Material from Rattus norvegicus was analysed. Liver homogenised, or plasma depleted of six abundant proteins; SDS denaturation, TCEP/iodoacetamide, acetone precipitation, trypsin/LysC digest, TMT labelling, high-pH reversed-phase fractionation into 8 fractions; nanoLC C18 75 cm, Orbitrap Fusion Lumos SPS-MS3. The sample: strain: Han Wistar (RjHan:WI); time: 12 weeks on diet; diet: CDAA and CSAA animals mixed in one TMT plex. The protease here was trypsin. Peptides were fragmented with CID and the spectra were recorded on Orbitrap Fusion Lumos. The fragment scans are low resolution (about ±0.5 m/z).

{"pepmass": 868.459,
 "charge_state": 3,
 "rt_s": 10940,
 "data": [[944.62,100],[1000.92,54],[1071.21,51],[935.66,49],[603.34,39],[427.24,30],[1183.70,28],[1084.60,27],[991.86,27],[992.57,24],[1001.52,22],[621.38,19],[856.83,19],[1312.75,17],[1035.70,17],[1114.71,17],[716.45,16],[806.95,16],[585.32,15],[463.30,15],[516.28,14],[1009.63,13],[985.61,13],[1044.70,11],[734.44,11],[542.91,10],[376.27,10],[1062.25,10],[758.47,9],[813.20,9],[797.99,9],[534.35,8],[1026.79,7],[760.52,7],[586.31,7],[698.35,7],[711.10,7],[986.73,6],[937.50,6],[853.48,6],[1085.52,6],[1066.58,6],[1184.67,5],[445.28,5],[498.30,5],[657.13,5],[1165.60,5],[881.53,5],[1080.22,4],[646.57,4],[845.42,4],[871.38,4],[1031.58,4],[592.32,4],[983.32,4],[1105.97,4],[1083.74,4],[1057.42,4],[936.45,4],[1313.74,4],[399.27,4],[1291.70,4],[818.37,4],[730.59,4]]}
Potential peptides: no confident match
Precursor neutral mass: 2602.355 Da